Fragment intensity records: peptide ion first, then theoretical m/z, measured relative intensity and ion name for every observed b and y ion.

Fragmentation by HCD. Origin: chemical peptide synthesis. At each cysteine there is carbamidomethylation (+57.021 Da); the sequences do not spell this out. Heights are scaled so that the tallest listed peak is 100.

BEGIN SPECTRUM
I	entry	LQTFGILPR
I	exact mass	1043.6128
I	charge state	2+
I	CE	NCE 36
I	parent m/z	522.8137
(175.119 5) (y(1))
(242.150 28) (b(2))
(272.172 16) (y(2))
(343.198 5) (b(3))
(385.256 17) (y(3))
(498.340 7) (y(4))
(555.361 42) (y(5))
(702.430 36) (y(6))
(803.477 100) (y(7))
(931.536 5) (y(8))
END SPECTRUM

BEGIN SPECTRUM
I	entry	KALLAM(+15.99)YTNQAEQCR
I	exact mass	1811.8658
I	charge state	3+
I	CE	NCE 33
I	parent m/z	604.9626
(175.119 51) (y(1))
(200.139 7) (b(2))
(313.223 13) (b(3))
(322.694 12) (b(6) 2+)
(335.150 17) (y(2))
(426.307 21) (b(4))
(454.749 11) (b(8) 2+)
(463.208 46) (y(3))
(497.345 38) (b(5))
(511.771 9) (b(9) 2+)
(575.800 9) (b(10) 2+)
(592.251 84) (y(4))
(644.380 30) (b(6))
(663.288 100) (y(5))
(791.346 25) (y(6))
(807.443 17) (b(7))
(905.389 28) (y(7))
(908.491 6) (b(8))
(1006.437 5) (y(8))
(1022.534 5) (b(9))
END SPECTRUM

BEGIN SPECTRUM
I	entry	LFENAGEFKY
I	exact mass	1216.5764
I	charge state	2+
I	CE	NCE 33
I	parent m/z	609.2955
(182.081 21) (y(1))
(261.160 91) (b(2))
(310.176 69) (y(2))
(390.202 13) (b(3))
(457.245 54) (y(3))
(504.245 3) (b(4))
(552.753 3) (y(9) 2+)
(575.282 8) (b(5))
(586.287 9) (y(4))
(643.309 47) (y(5))
(714.346 35) (y(6))
(761.346 2) (b(7))
(828.389 58) (y(7))
(957.431 100) (y(8))
(1104.500 42) (y(9))
END SPECTRUM

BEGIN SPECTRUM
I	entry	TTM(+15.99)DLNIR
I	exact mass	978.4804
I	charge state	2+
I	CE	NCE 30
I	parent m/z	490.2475
(203.103 32) (b(2))
(288.203 8) (y(2))
(389.200 20) (y(6) 2+)
(402.246 26) (y(3))
(439.724 28) (y(7) 2+)
(465.165 3) (b(4))
(515.330 40) (y(4))
(630.357 88) (y(5))
(777.392 100) (y(6))
(878.440 9) (y(7))
END SPECTRUM

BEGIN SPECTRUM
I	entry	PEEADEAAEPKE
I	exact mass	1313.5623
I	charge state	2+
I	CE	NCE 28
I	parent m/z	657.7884
(227.103 100) (b(2))
(356.145 61) (b(3))
(373.208 1) (y(3))
(427.182 33) (b(4))
(542.209 40) (b(5))
(573.288 11) (y(5))
(609.262 1) (y(11) 2+)
(644.325 18) (y(6))
(671.252 22) (b(6))
(742.289 23) (b(7))
(773.368 16) (y(7))
(888.395 20) (y(8))
(959.432 22) (y(9))
(1088.474 44) (y(10))
(1217.517 20) (y(11))
END SPECTRUM

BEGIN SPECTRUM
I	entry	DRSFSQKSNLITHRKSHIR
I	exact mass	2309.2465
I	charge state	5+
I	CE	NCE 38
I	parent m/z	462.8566
(175.119 57) (y(1))
(213.135 1) (y(3) 2+)
(256.651 1) (y(4) 2+)
(272.135 9) (b(2))
(288.203 9) (y(2))
(345.537 3) (y(8) 3+)
(359.167 13) (b(3))
(383.232 2) (y(9) 3+)
(398.749 7) (y(6) 2+)
(425.262 5) (y(3))
(426.226 1) (b(11) 3+)
(467.278 24) (y(7) 2+)
(468.730 8) (b(8) 2+)
(506.236 16) (b(4))
(512.294 12) (y(4))
(517.802 100) (y(8) 2+)
(525.752 14) (b(9) 2+)
(574.344 28) (y(9) 2+)
(582.294 4) (b(10) 2+)
(593.268 14) (b(5))
(630.886 6) (y(10) 2+)
(640.389 13) (y(5))
(687.907 6) (y(11) 2+)
(721.326 19) (b(6))
(731.423 11) (y(12) 2+)
(732.414 3) (y(18) 3+)
(849.421 3) (b(7))
END SPECTRUM

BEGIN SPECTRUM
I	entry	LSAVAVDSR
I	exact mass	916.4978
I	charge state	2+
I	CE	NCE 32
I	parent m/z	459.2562
(175.119 6) (y(1))
(201.123 19) (b(2))
(262.151 90) (y(2))
(272.160 10) (b(3))
(371.229 2) (b(4))
(377.178 11) (y(3))
(476.246 23) (y(4))
(547.283 100) (y(5))
(646.352 48) (y(6))
(717.389 66) (y(7))
(804.421 60) (y(8))
END SPECTRUM

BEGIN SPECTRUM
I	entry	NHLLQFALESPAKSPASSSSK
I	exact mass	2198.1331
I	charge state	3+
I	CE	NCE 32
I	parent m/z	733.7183
(147.113 9) (y(1))
(234.145 11) (y(2))
(252.109 100) (b(2))
(303.672 2) (b(5) 2+)
(321.177 7) (y(3))
(365.193 57) (b(3))
(377.206 4) (b(6) 2+)
(408.209 7) (y(4))
(412.724 11) (b(7) 2+)
(439.733 4) (y(9) 2+)
(469.266 5) (b(8) 2+)
(475.251 2) (y(10) 2+)
(478.277 17) (b(4))
(495.241 8) (y(5))
(523.777 28) (y(11) 2+)
(533.788 2) (b(9) 2+)
(566.278 3) (y(6))
(567.293 32) (y(12) 2+)
(577.304 2) (b(10) 2+)
(606.336 18) (b(5))
(631.815 4) (y(13) 2+)
(663.331 41) (y(7))
(688.357 8) (y(14) 2+)
(723.875 9) (y(15) 2+)
(725.396 2) (b(13) 2+)
(750.363 42) (y(8))
(753.404 15) (b(6))
(768.912 2) (b(14) 2+)
(797.410 20) (y(16) 2+)
(824.441 26) (b(7))
(861.439 19) (y(17) 2+)
(878.458 15) (y(9))
(917.981 36) (y(18) 2+)
(937.525 10) (b(8))
(949.495 10) (y(10))
(974.523 29) (y(19) 2+)
(1046.548 43) (y(11))
(1066.568 8) (b(9))
(1133.580 22) (y(12))
(1153.600 5) (b(10))
(1262.622 13) (y(13))
(1321.690 2) (b(12))
(1375.706 6) (y(14))
(1446.743 4) (y(15))
(1593.812 3) (y(16))
END SPECTRUM

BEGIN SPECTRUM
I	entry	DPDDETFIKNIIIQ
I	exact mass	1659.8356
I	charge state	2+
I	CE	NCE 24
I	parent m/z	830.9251
(147.076 59) (y(1))
(213.087 3) (b(2))
(260.160 100) (y(2))
(328.114 5) (b(3))
(373.245 11) (y(3))
(443.141 8) (b(4))
(486.329 1) (y(4))
(572.183 12) (b(5))
(588.264 7) (b(10) 2+)
(600.372 2) (y(5))
(644.806 34) (b(11) 2+)
(673.231 10) (b(6))
(701.348 45) (b(12) 2+)
(728.466 18) (y(6))
(757.891 32) (b(13) 2+)
(773.412 2) (y(13) 2+)
(820.300 13) (b(7))
(841.551 9) (y(7))
(933.384 25) (b(8))
(988.619 8) (y(8))
(1061.479 3) (b(9))
(1089.667 7) (y(9))
(1175.521 5) (b(10))
(1218.709 2) (y(10))
(1288.606 14) (b(11))
(1401.690 20) (b(12))
(1514.774 3) (b(13))
END SPECTRUM

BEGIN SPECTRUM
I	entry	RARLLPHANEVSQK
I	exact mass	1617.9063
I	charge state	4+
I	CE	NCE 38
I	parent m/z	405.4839
(147.113 26) (y(1))
(192.627 23) (b(3) 2+)
(228.146 2) (b(2))
(249.169 13) (b(4) 2+)
(275.171 6) (y(2))
(282.180 41) (b(7) 3+)
(305.711 40) (b(5) 2+)
(305.859 12) (b(8) 3+)
(343.874 54) (b(9) 3+)
(354.237 88) (b(6) 2+)
(362.203 30) (y(3))
(384.247 3) (b(3))
(386.888 31) (b(10) 3+)
(422.767 100) (b(7) 2+)
(458.285 27) (b(8) 2+)
(461.272 8) (y(4))
(497.331 2) (b(4))
(515.307 47) (b(9) 2+)
(579.828 48) (b(10) 2+)
(590.314 4) (y(5))
(610.415 4) (b(5))
(629.362 4) (b(11) 2+)
(672.878 1) (b(12) 2+)
(704.357 4) (y(6))
(707.468 8) (b(6))
(775.394 2) (y(7))
END SPECTRUM

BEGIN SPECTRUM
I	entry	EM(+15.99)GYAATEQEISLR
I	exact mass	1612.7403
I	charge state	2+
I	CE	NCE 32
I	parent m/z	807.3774
(175.119 20) (y(1))
(277.085 29) (b(2))
(288.203 7) (y(2))
(334.107 24) (b(3))
(375.235 41) (y(3))
(488.319 23) (y(4))
(497.170 6) (b(4))
(568.207 4) (b(5))
(617.362 42) (y(5))
(639.244 2) (b(6))
(745.420 32) (y(6))
(869.335 1) (b(8))
(874.463 35) (y(7))
(975.511 87) (y(8))
(997.393 2) (b(9))
(1046.548 100) (y(9))
(1117.585 94) (y(10))
(1280.648 15) (y(11))
(1337.670 48) (y(12))
END SPECTRUM